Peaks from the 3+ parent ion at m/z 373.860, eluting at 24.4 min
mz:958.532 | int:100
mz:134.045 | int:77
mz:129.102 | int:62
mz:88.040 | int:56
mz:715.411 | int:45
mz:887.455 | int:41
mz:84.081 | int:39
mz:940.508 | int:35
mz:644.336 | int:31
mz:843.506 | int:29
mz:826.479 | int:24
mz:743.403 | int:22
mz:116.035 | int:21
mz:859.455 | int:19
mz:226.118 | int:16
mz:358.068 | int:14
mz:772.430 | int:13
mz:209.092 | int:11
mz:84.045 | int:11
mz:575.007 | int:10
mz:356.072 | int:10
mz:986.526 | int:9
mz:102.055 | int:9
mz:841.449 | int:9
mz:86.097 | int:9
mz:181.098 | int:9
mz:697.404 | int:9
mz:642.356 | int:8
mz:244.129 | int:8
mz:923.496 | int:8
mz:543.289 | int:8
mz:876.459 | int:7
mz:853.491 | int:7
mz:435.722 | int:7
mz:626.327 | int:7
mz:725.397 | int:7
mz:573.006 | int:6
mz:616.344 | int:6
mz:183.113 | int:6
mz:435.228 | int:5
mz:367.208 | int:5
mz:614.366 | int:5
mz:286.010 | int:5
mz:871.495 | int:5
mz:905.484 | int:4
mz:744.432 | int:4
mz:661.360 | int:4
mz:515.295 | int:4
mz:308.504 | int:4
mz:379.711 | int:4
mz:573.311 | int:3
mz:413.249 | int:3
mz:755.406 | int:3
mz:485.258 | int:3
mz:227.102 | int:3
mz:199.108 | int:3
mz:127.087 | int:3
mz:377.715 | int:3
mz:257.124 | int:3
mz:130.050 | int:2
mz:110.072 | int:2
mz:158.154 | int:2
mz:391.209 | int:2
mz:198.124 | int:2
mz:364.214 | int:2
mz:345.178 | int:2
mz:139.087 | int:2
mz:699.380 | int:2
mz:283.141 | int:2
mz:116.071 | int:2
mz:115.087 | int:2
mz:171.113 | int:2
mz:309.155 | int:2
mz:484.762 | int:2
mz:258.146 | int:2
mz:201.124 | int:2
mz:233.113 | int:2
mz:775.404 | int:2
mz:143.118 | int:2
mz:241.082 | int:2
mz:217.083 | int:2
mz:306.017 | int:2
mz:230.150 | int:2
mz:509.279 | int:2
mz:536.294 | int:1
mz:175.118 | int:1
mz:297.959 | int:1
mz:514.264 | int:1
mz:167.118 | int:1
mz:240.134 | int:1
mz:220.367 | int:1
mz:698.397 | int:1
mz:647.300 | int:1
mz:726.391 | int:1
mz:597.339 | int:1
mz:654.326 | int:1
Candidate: DKTKREEVD
Confidence in the match: near certain
Elemental formula: C45H78N14O19
Intensity explained: 47%
Protein: Amelogenin, X isoform (AMELX, Q99217)
Location: 183-191
Neutral mass: 1118.558 Da
Order not shown by the fragments: D1-K2, R5-E6
Identified fragments:
134.045: y1
233.113: y2
647.300: y5
244.129: b2
345.178: b3
379.711: b6 2+
887.455: b7
986.526: b8
116.035: y1-H2O
226.118: b2-H2O
227.102: b2-NH3
435.228: b7-H2O 2+
435.722: b7-NH3 2+
484.762: b8-H2O 2+
485.258: b8-NH3 2+
88.040: a1
859.455: a7
958.532: a8
514.264: int. REEV
515.295: int. TKRE
543.289: int. KREE
84.045: imm(E-H2O)
84.081: imm(K-NH3)
102.055: imm(E)

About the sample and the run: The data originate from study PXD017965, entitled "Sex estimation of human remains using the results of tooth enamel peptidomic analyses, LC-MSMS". Organism(s): Homo sapiens. The study tests whether LC-MS/MS peptidomics of tooth enamel can estimate the sex of human remains by detecting X- and Y-chromosome amelogenin peptides. Teeth from 23 individuals of different archaeological age, preservation state and tooth generation (deciduous and permanent) were acid-etched and analysed. Two teeth were etched three times in succession; the others were etched once. The sample: material: tooth enamel (archaeological remains). Data were acquired on peptides that had not been treated with a protease. MS used: Q Exactive.